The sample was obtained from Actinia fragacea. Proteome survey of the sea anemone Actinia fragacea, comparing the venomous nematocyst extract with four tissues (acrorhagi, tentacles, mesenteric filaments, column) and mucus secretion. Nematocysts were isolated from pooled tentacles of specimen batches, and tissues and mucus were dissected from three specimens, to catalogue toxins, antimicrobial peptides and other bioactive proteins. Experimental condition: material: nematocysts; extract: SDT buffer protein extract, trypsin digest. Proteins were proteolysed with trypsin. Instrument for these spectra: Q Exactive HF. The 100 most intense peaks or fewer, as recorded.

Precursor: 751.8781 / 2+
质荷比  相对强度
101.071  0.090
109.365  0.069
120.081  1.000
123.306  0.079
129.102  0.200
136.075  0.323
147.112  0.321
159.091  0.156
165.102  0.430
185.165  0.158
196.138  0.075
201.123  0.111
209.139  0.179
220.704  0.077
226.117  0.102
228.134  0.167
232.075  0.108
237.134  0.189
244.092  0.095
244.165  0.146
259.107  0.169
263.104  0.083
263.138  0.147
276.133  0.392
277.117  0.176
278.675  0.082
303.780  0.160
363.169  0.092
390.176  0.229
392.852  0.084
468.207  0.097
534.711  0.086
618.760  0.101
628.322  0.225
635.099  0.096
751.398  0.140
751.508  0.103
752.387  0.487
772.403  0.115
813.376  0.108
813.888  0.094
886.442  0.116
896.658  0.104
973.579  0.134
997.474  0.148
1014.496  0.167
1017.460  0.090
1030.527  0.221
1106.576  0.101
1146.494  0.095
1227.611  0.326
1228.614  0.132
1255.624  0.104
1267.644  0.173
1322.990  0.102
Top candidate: FQNVQNMTFFVK
Certainty: high
Elemental formula: C70H103N17O18S
Calculated monoisotopic mass: 1501.7388 Da
Precursor error: +1.9 ppm
Share of listed intensity explained: 36%
Backbone bonds with an ion: 6 of 11
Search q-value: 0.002
From protein: Thioredoxin-like protein 1 (LOC116303051, A0A6P8ING2)
Residues whose order the peaks leave open: F1-Q2, M7-V11
Peak assignments:
  147.112 y1
  772.403 y6
  886.442 y7
  1014.496 y8
  1227.611 y10
  276.133 b2
  390.176 b3
  129.102 y1-H2O
  997.474 y8-NH3
  259.107 b2-NH3
  101.071 Q immonium
  120.081 F immonium
  1228.614 y10 isotope